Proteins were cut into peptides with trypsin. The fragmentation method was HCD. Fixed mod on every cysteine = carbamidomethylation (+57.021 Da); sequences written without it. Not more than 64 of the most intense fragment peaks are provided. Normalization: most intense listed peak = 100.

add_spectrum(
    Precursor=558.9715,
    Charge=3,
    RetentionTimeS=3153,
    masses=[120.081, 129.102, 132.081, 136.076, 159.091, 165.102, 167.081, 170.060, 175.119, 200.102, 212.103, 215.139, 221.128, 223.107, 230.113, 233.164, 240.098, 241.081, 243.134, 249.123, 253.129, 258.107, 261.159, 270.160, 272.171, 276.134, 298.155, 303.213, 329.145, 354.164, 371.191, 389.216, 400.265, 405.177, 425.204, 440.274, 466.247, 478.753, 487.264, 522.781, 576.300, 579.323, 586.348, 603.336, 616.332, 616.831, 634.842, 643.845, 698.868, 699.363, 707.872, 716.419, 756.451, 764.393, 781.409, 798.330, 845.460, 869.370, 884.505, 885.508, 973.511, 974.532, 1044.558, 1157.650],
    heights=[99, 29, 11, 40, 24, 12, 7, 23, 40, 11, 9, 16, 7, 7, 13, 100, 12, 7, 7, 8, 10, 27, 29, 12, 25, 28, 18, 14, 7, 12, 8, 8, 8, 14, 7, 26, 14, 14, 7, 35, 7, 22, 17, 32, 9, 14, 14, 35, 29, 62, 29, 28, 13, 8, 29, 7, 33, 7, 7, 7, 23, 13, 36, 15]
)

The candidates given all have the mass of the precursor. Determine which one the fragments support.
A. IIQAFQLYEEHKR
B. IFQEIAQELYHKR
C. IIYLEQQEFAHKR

B fits best. The b and y ions that match come to 4 for A, 17 for B and 4 for C.

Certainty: 99%
Fragment matches:
immonium F: 120.081
immonium Y: 136.076
y1: 175.119
int. AQ: 200.102
int. EI-CO: 215.139
int. QE-CO: 230.113
a2: 233.164
int. QE-H2O: 240.098
int. EI: 243.134
int. QE: 258.107
b2: 261.159
int. FQ: 276.134
y2: 303.213
int. AQE: 329.145
int. QEI: 371.191
b3: 389.216
int. FQE: 405.177
y3: 440.274
y7-NH3(2+): 478.753
y7(2+): 487.264
y8(2+): 522.781
y9(2+): 579.323
y4: 603.336
y10-H2O(2+): 634.842
y10(2+): 643.845
y11-H2O(2+): 698.868
y11-NH3(2+): 699.363
y11(2+): 707.872
y5: 716.419
y12(2+): 781.409
y6: 845.460
y7: 973.511
y8: 1044.558
y9: 1157.650